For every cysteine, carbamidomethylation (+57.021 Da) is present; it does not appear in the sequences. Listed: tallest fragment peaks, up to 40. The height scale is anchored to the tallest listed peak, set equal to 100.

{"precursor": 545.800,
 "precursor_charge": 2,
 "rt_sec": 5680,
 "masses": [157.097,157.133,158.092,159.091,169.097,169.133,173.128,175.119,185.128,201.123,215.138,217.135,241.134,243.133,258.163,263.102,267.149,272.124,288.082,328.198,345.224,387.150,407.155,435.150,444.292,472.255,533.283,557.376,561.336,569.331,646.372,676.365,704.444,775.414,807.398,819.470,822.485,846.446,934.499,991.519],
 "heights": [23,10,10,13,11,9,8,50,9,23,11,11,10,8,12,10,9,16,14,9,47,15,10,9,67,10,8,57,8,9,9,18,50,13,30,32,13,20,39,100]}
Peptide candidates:
1) VGDDFIVGLR 99%
Elemental formula: C49H79N13O15; Cleavages seen: 8 of 9; Order not shown by the fragments: G8-L9
Peaks accounted for: 175.12: y(1)+ +R, 345.22: y(3)+ +GL, 444.29: y(4)+ +V, 557.38: y(5)+ +I, 704.44: y(6)+ +F, 819.47: y(7)+ +D, 934.50: y(8)+ +D, 991.52: y(9)+ +G, 157.10: b(2)+ +VG, 272.12: b(3)+ +D, 387.15: b(4)+ +D, 158.09: y(1)-NH3+, 328.20: y(3)-NH3+, 263.10: internal DF, 288.08: internal GDD, 435.15: internal GDDF

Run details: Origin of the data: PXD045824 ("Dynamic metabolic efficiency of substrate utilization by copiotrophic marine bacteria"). Species in the dataset: Alteromonas macleodii and Ruegeria pomeroyi DSS-3. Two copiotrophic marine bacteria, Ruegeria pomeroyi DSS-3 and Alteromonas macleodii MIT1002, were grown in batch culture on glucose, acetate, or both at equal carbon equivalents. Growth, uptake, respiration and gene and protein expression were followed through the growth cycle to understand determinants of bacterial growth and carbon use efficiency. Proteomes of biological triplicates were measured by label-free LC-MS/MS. Sample conditions: strain: DSS-3; material: cells; medium: acetate. Digestion: trypsin. Source instrument: Orbitrap Fusion.